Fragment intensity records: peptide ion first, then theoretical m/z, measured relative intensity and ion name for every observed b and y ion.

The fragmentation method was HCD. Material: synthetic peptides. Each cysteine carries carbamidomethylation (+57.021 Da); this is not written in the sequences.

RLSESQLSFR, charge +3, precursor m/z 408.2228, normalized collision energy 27
(175.12,14) y1
(261.66,3) y4^2
(270.19,10) b2
(287.15,3) b5^2
(322.19,14) y2
(357.22,15) b3
(409.22,100) y3
(486.27,56) b4
(522.30,78) y4
(573.30,27) b5
(650.36,9) y5
(701.36,50) b6
(737.39,2) y6
(814.44,1) b7

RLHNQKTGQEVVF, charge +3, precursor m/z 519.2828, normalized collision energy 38
(166.09,100) y1
(204.13,4) b3^2
(261.15,4) b4^2
(265.15,22) y2
(270.19,11) b2
(325.18,6) b5^2
(389.23,10) b6^2
(407.25,32) b3
(439.75,5) b7^2
(468.26,6) b8^2
(521.29,22) b4
(532.29,25) b9^2
(596.81,65) b10^2
(646.35,31) b11^2
(649.35,34) b5
(777.45,11) b6

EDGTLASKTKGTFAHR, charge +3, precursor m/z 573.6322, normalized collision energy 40
(175.12,63) y1
(192.11,1) y3^2
(245.08,11) b2
(302.10,3) b3
(312.18,13) y2
(383.21,21) y3
(403.15,2) b4
(408.73,7) y7^2
(459.25,5) y8^2
(523.30,10) y9^2
(530.28,24) y4
(566.81,16) y10^2
(602.33,26) y11^2
(631.33,18) y5
(658.88,9) y12^2
(688.35,100) y6
(737.91,3) y14^2
(816.45,45) y7
(917.50,55) y8
(1045.59,8) y9
(1132.62,11) y10
(1203.66,7) y11

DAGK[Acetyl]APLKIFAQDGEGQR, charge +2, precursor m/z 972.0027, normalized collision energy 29
(175.12,13) y1
(187.07,7) b2
(244.09,2) b3
(360.20,29) y3
(414.20,69) b4
(485.24,45) b5
(489.24,2) y4
(546.26,100) y5
(582.29,7) b6
(624.82,11) y11^2
(661.29,14) y6
(681.36,4) y12^2
(695.37,7) b7
(729.89,63) y13^2
(765.41,31) y14^2
(789.35,18) y7
(823.47,2) b8
(850.46,6) y15^2
(860.39,38) y8
(878.97,18) y16^2
(914.49,26) y17^2
(936.55,27) b9
(1007.45,87) y9
(1083.62,8) b10
(1120.54,73) y10
(1154.66,2) b11
(1248.63,30) y11
(1361.72,8) y12
(1397.74,14) b13
(1458.77,97) y13
(1529.81,24) y14
(1583.81,2) b15

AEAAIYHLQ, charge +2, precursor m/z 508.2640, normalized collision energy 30
(201.09,100) b2
(260.16,4) y2
(272.12,22) b3
(343.16,3) b4
(372.71,2) y6^2
(673.37,17) y5
(744.40,26) y6
(756.37,7) b7
(815.44,69) y7
(944.48,6) y8

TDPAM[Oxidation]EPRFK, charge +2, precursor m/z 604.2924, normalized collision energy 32
(217.08,7) b2
(385.17,2) b4
(412.21,3) y6^2
(447.73,5) y7^2
(496.26,100) y8^2
(547.34,16) y4
(553.77,5) y9^2
(676.38,6) y5
(823.41,10) y6
(894.45,8) y7
(991.50,13) y8

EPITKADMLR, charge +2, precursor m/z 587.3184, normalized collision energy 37
(175.12,40) y1
(227.10,8) b2
(288.20,6) y2
(367.20,10) y6^2
(417.73,11) y7^2
(419.24,61) y3
(441.23,2) b4
(474.27,2) y8^2
(522.80,12) y9^2
(534.27,26) y4
(605.31,100) y5
(733.40,56) y6
(834.45,89) y7
(947.53,29) y8
(1044.59,2) y9

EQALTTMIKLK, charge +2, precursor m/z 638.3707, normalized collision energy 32
(147.11,37) y1
(258.11,87) b2
(260.20,22) y2
(329.15,51) b3
(388.29,37) y3
(417.76,15) y7^2
(442.23,15) b4
(474.30,17) y8^2
(501.38,18) y4
(509.82,56) y9^2
(543.28,9) b5
(573.85,23) y10^2
(632.42,22) y5
(733.46,50) y6
(775.37,5) b7
(834.51,100) y7
(888.45,6) b8
(947.60,44) y8
(1018.63,63) y9
(1129.63,6) b10